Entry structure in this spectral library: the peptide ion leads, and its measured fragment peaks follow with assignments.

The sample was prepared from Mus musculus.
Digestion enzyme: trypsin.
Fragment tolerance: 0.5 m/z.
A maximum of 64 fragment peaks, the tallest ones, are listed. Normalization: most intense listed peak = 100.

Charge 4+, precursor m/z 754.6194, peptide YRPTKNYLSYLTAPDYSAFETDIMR
110.13=14
120.07=87 <immonium F>
129.08=23
136.10=100 <immonium Y>
175.14=24 <y1>
185.15=15
213.13=39
249.14=17
277.15=16
284.13=16
303.21=16 <b2-NH3>
306.16=14 <y2>
320.18=21 <b2>
419.28=43 <y3>
445.18=29
518.50=21
534.33=22 <y4>
539.41=15
591.14=15
621.36=16
627.21=16
630.01=19
635.35=53 <y5>
636.37=30
643.74=14
644.59=15
672.51=15
676.97=13
680.06=18
687.35=17
691.43=15
697.91=14
700.49=15 <b11++>
720.65=15
723.46=17
728.52=15
733.05=14
737.40=21
741.21=16
742.17=32 <b12-H2O++>
743.17=14
746.49=28
747.50=17
751.30=18
758.43=14 <y13++>
764.40=71 <y6>
765.32=28 <y6 13C>
766.30=15
772.49=16
777.56=25 <b13-H2O++>
778.38=20
786.68=33 <b13++>
787.54=17
811.42=20
893.34=35
911.52=84 <y7>
912.50=46 <y7 13C>
913.61=26
915.56=16
954.47=14
982.51=33 <y8>
983.42=14 <y8 13C>
1037.58=16
1069.51=23 <y9>
Match confidence: 0.99

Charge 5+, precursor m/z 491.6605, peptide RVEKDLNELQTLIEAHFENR
101.08=16
110.10=50 <immonium H>
120.09=45 <immonium F>
129.10=24
147.13=17
175.14=26 <y1>
183.10=18
187.15=28
199.14=26
201.13=20
209.13=18
215.15=31
243.14=20
244.13=16
289.14=33 <y2>
290.11=20
338.18=16
351.77=81 <y5++>
356.34=17
357.17=27 <a3>
385.25=35 <b3>
386.10=16
387.30=60 <y6++>
402.32=16
418.23=29 <y3>
419.54=37
437.09=18
442.89=54 <b11+++>
451.60=38
452.32=22
460.91=34
470.50=17
475.43=29
478.81=23
484.27=28
485.14=18
508.44=96 <y8++>
514.38=33
518.06=20
526.78=38
527.63=16
533.31=19
535.31=22
536.09=19
540.58=19
547.96=22
549.18=34
549.98=16
557.62=22
558.47=19
565.24=100 <y4>
566.26=38 <y4 13C>
585.40=24
628.40=24 <b5>
662.22=21
702.42=38 <y5>
703.37=17 <y5 13C>
741.51=17 <b6>
773.40=47 <y6>
774.40=26 <y6 13C>
776.39=27
902.40=44 <y7>
903.46=27 <y7 13C>
1015.48=17 <y8>
Match confidence: 0.99